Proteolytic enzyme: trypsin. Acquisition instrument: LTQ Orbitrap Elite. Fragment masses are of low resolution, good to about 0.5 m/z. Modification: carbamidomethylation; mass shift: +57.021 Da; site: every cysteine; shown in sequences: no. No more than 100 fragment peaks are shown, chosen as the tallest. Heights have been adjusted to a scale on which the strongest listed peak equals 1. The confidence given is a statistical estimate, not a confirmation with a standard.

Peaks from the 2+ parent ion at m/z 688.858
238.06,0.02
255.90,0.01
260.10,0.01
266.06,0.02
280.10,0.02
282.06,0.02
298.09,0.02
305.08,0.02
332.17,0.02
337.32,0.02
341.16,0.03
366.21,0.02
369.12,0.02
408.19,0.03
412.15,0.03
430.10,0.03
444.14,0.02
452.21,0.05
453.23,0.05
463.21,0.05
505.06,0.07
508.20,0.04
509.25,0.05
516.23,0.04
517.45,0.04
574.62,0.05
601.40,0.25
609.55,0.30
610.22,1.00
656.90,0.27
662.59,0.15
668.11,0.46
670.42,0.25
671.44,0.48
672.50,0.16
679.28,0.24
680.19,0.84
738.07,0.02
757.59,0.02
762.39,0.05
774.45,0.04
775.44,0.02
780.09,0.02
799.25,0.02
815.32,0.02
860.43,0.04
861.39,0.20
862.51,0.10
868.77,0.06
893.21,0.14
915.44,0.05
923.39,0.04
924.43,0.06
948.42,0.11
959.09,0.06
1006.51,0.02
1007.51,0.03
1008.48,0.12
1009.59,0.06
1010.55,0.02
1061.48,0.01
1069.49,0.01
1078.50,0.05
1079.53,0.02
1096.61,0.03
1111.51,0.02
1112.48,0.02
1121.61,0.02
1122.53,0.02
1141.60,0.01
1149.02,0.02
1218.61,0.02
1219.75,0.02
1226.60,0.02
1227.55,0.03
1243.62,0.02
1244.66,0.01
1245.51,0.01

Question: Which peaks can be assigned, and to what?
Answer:
- a4, 341.16
- b4, 369.12
- y4, 408.19
- y5, 509.25
- b5, 516.23
- y11^2, 610.22
- precursor-18^2, 680.19
- y7, 774.45
- y7 13C, 775.44
- y8, 861.39
- y8 13C, 862.51
- y9, 1008.48
- y9 13C, 1009.59
- b11, 1111.51
- b11 13C, 1112.48
- y11, 1218.61
- y11 13C, 1219.75
- b12, 1226.60

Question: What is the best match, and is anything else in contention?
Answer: ASPLFSQHTAADK(+4.03)
Conf.: 0.99
Lower-ranked matches: none found

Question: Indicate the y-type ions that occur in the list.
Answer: y4, y5, y7, y8, y9 and y11.

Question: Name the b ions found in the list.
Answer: b4, b5, b11 and b12.